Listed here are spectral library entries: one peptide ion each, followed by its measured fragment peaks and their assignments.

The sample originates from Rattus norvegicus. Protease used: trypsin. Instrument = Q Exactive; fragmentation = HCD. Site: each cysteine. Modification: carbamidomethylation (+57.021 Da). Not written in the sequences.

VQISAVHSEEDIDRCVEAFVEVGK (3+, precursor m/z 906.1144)
147.113: 129 y1+, 166.061: 183, 169.097: 76, 186.124: 101 y2-H2O+, 194.081: 51, 200.140: 64 a2+
204.134: 421 y2+, 211.108: 207 b2-NH3+, 223.156: 58, 228.134: 999 b2+, 232.141: 179, 234.123: 145
240.134: 205, 251.150: 542, 272.162: 50 internal ISA, 303.202: 332 y3+, 325.224: 65, 341.219: 125 b3+
353.218: 124, 368.194: 58, 382.191: 325, 414.235: 58 y4-H2O+, 432.246: 167 y4+, 452.286: 53
481.277: 74 b5-H2O+, 485.272: 50, 499.286: 98 b5+, 531.313: 83 y5+, 614.325: 159, 647.337: 52 y11++
735.415: 84 b7+, 749.421: 90 y7+, 761.386: 70 y13++, 793.042: 51, 813.419: 59, 830.406: 56 y22+++
830.730: 101, 867.413: 74, 873.425: 51, 878.457: 53 y8+, 908.894: 58, 909.391: 75
942.456: 61, 958.426: 49, 991.459: 113 y17++, 1019.979: 65 b18++, 1020.482: 127 b18++ iso1, 1037.963: 53
1043.514: 103, 1059.994: 253 y18++, 1093.516: 134 b19++, 1109.521: 83 y19++, 1143.042: 57 b20++, 1145.064: 73
1145.549: 104, 1180.576: 89, 1181.578: 89, 1188.564: 240 y21++, 1195.568: 98 b11+, 1207.589: 87
1208.073: 151, 1245.104: 198 y22++, 1293.656: 66 y11+, 1679.731: 50
Confidence: 0.99

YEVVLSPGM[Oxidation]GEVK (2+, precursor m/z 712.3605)
147.113: 60 y1+, 159.093: 18, 171.149: 50, 173.129: 19, 175.119: 39, 183.149: 92
185.165: 47, 199.145: 42, 201.123: 22, 202.086: 19, 207.114: 23, 211.144: 198
211.166: 15, 213.161: 30, 215.140: 43, 229.119: 33, 242.187: 31, 243.134: 46
260.197: 157, 265.118: 197 a2+, 293.113: 493 b2+, 293.150: 23, 296.234: 19, 300.786: 24
322.177: 36, 324.228: 173, 328.186: 24 internal EVV, 340.187: 92, 342.240: 19, 357.213: 15 y3-H2O+
373.282: 17, 392.181: 223 b3+, 406.198: 22, 407.267: 38, 425.277: 26, 435.260: 57
452.324: 27, 453.270: 147, 463.259: 20, 470.333: 999, 471.290: 27, 488.186: 23
491.250: 49 b4+, 505.268: 36, 514.296: 16, 515.301: 19, 538.359: 28, 566.355: 104
583.421: 33, 669.357: 106 y7-CH4SO+, 694.450: 222, 733.354: 204 y7+, 756.388: 98 y8-CH4SO+, 800.358: 15
820.386: 171 y8+, 869.467: 63 y9-CH4SO+, 870.482: 29, 933.468: 146 y9+, 968.546: 48 y10-CH4SO+, 1025.468: 26
1032.545: 80 y10+, 1067.613: 31 y11-CH4SO+, 1131.620: 48, 1211.538: 26
Confidence: 0.99